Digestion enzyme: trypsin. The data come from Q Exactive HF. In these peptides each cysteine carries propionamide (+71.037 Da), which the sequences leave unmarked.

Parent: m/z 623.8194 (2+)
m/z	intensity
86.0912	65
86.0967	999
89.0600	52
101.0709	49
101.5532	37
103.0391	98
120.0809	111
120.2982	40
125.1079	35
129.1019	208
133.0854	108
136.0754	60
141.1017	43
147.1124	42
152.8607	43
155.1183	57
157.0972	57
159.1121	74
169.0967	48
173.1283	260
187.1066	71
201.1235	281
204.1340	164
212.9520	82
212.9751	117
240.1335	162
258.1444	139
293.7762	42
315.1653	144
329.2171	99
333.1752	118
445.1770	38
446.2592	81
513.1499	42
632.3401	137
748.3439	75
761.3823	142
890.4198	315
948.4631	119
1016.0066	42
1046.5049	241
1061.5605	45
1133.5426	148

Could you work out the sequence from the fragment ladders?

The precursor has m/z 623.8194 and charge 2+, which gives a neutral mass of 1245.624 Da.

Take water plus a proton (19.018) as the start and read the y series from the C-terminus:
y1 147.1124: +128.0946 = K
y2 204.1340: +57.0216 = G
y3 333.1752: +129.0412 = E
y4 446.2592: +113.0840 = L/I
y5 632.3401: +186.0809 = W
y6 761.3823: +129.0422 = E
y7 890.4198: +129.0375 = E
y 1046.5049: +156.0851 = maybe R, or G + V; order not shown
y 1133.5426: +87.0377 = S
Going from the last y ion to the whole peptide (MH+): 113.09 = L/I

b series | from N-terminus | start H+ (1.007):
b2 201.1235: +200.1162 = maybe L/I + S, or T + V; order not shown
b3 258.1444: +57.0209 = G

Between the cleavages of b 258.1444 and y 890.4198, by the precursor mass: 99.07 = V

Result: LSGVEEWIEGK, 1245.624 Da (calculated). The steps do not tell L from I, so the letters chosen there are not shown by the ladders.

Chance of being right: 99%
Peak assignments:
- 86.0967: imm. L/I
- 890.4198: y7
- 201.1235: b2
- 173.1283: a2
- 1046.5049: y9
- 129.1019: y1-H2O
- 204.1340: y2
- 240.1335: b3-H2O
- 1133.5426: y10
- 315.1653: y3-H2O
- 761.3823: y6
- 258.1444: b3
- 632.3401: y5
- 333.1752: y3
- 446.2592: y4
- 187.1066: y2-NH3
- 157.0972: internal GV
- 147.1124: y1